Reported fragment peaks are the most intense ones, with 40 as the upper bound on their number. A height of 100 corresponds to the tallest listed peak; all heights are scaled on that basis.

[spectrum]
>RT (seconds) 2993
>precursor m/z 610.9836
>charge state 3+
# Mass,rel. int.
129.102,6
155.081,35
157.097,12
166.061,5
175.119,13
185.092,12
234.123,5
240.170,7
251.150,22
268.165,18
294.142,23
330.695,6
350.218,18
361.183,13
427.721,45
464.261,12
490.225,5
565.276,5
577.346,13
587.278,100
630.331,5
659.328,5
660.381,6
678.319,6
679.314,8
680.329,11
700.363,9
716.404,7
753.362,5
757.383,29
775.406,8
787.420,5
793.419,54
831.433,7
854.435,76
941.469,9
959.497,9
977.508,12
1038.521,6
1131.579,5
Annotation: 175.119 y1 +R; 361.183 y3 +GE; 490.225 y4 +E; 587.278 y5 +P; 294.142 y5 2+; 700.363 y6 +L; 757.383 y7 +G; 854.435 y8 +P; 427.721 y8 2+; 941.469 y9 +S; 1038.521 y10 +P; 251.150 b2 +IH; 350.218 b3 +V; 464.261 b4 +N; 577.346 b5 +L; 793.419 b7 +TD; 977.508 b9 +PS; 1131.579 b11 +PG; 660.381 b6-H2O; 330.695 b6-H2O 2+; 775.406 b7-H2O; 959.497 b9-H2O; 155.081 internal PG; 157.097 internal PS-CO; 185.092 internal PS; 268.165 internal PGL
Assignment: IHVNLTDPSPGLPEGER
How sure: 99%
Elemental formula: C79H127N23O27
Theoretical neutral mass: 1829.9272 Da
Intensity explained: 87%
Backbone bonds with an ion: 13 of 16
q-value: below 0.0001
From protein: Extracellular solute-binding protein, family 5 (Pden_0608, A1AZM6)
Residues: 287-303
Neutral mass: 1829.929 Da
Residues the ladder does not order: I1-H2, T6-D7, G15-E16

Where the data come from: The sample was prepared from Paracoccus denitrificans SD1. Recorded for this sample: material: cells. Peptides were generated by digestion with trypsin. Acquisition details: instrument Orbitrap Exploris 480, fragmentation HCD.